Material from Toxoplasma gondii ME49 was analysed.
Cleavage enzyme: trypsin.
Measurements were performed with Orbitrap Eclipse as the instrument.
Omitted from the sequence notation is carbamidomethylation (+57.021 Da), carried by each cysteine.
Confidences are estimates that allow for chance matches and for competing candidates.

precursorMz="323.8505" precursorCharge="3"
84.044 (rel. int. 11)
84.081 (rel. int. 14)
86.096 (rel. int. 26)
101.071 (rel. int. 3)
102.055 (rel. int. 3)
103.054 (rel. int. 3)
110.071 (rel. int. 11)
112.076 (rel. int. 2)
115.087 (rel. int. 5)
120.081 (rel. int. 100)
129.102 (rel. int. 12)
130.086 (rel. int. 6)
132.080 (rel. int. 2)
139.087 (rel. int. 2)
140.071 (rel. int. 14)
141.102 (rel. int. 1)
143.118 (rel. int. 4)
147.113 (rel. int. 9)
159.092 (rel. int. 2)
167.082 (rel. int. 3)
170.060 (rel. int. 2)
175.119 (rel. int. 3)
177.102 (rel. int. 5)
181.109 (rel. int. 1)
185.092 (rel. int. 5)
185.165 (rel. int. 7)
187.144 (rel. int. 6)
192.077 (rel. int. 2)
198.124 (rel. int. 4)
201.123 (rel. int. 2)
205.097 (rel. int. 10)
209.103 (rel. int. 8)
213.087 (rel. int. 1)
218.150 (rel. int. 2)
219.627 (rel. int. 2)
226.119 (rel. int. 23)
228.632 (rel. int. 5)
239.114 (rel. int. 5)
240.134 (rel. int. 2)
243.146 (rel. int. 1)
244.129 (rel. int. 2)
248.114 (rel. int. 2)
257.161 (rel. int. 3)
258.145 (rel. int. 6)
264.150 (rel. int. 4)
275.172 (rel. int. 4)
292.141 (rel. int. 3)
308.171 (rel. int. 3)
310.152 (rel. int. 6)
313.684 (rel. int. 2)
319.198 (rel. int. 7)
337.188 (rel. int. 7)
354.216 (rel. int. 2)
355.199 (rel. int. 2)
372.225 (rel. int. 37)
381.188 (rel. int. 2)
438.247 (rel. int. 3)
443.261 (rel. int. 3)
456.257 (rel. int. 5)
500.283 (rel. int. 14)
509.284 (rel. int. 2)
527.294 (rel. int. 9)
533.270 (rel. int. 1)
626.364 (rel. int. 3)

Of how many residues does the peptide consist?
9 residues long.

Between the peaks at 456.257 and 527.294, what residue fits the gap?
The interval measures 71.037 and matches alanine (A), residue mass 71.037.

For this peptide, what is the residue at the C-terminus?
Lysine (K)

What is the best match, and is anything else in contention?
ETLVAHTAK (very high)

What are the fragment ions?
m/z 86.10: immonium L/I
m/z 84.08: immonium K-NH3
m/z 129.10: y1-H2O
m/z 110.07: immonium H
m/z 84.04: immonium E-H2O
m/z 527.29: y5
m/z 147.11: y1
m/z 319.20: y3
m/z 310.15: int. AHT
m/z 130.09: y1-NH3
m/z 228.63: y4++
m/z 456.26: y4
m/z 264.15: y5++
m/z 308.17: int. VAH
m/z 438.25: y4-H2O
m/z 626.36: y6
m/z 102.06: a1
m/z 292.14: int. AHT-H2O
m/z 509.28: y5-H2O
m/z 219.63: y4-H2O++
m/z 218.15: y2
m/z 313.68: y6++
m/z 201.12: y2-NH3
m/z 381.19: int. AHTA
m/z 213.09: b2-H2O

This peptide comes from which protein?
Dihydrolipoamide acetyltransferase component of pyruvate dehydrogenase complex (TGME49_319920, A0A125YJJ9), residues 470 to 478.

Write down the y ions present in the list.
y1, y2, y3, y4, y5 and y6.

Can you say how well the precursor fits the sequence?
theoretical_mz=323.8503; error=+0.6 ppm.

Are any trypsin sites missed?
There are none.